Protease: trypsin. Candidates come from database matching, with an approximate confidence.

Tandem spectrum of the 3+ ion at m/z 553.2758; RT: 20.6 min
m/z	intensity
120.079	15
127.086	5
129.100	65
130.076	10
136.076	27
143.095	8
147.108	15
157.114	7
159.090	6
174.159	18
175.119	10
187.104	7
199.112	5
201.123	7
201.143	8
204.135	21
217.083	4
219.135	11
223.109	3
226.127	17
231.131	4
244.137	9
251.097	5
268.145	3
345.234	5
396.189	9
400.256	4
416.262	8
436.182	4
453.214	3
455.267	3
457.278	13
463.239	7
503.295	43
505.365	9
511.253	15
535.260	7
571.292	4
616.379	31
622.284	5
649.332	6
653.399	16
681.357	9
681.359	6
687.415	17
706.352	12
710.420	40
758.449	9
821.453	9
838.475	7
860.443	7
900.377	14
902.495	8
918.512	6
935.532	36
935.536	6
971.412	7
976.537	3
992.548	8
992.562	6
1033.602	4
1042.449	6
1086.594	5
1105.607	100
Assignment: NKYESYDAALSLQR - 99%
Neutral mass: 1656.806 Da
Peaks accounted for: 136.076 immonium Y, 175.119 y1, 416.262 y3, 503.295 y4, 616.379 y5, 622.284 b5, 687.415 y6, 758.449 y7, 900.377 b7, 971.412 b8, 1042.449 b9